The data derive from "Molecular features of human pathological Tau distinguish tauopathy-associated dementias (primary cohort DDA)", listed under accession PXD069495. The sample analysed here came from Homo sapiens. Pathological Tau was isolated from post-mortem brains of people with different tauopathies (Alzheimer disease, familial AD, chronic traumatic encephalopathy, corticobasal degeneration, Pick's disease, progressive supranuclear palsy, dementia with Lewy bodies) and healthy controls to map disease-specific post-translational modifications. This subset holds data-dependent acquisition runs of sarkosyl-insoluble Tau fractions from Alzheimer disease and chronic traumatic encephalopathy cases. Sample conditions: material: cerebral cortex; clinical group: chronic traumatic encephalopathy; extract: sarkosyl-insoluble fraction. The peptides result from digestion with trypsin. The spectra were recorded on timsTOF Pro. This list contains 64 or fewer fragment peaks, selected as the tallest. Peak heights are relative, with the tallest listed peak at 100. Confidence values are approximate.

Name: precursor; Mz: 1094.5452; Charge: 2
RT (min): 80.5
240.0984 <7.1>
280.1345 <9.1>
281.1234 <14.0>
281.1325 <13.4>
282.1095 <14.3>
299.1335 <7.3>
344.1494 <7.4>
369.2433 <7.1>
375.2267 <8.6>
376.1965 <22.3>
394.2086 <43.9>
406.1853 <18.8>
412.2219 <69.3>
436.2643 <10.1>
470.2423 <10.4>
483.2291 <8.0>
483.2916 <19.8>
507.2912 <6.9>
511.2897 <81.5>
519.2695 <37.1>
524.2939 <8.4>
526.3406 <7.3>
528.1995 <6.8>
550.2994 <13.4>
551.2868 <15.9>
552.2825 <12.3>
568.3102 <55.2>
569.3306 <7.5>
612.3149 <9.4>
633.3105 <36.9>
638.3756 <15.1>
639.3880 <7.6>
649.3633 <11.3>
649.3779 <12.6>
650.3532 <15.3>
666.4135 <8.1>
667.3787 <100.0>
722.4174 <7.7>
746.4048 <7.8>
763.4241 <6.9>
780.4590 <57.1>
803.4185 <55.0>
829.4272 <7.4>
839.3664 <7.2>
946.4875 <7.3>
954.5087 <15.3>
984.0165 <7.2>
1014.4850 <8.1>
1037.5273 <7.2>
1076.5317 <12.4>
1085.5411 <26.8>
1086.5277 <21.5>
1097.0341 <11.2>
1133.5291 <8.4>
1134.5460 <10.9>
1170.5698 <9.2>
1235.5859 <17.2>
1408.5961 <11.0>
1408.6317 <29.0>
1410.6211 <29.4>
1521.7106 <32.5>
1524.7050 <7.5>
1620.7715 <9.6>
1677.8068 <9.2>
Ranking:
* NPSIVGVLC(+71.04)TDSQGLNLGC(+71.04)R, firm
Formula: C90H154N28O31S2
Calculated monoisotopic mass: 2187.0776 Da
Error: -0.8 ppm
Explained intensity: 69%
Bonds covered: 15 of 19
Protein match: Ragulator complex protein LAMTOR5 (LAMTOR5, O43504)
Taxon: Homo sapiens
Order not shown by the fragments: P2-S3, S12-Q13, G18-R20
Identified fragments: 281.12 -> b3-H2O, 282.11 -> b3-NH3, 299.13 -> b3, 394.21 -> b4-H2O, 406.19 -> y3, 412.22 -> b4, 483.29 -> a5, 511.29 -> b5, 519.27 -> y4, 550.30 -> b6-H2O, 551.29 -> b6-NH3, 568.31 -> b6, 633.31 -> y5, 649.36 -> b7-H2O, 650.35 -> b7-NH3, 667.38 -> b7, 746.40 -> y6, 763.42 -> b8-NH3, 780.46 -> b8, 803.42 -> y7, 954.51 -> b9, 1037.53 -> y19++, 1085.54 -> precursor-H2O++, 1133.53 -> y10, 1170.57 -> b11, 1408.63 -> y12, 1521.71 -> y13, 1620.77 -> y14, 1677.81 -> y15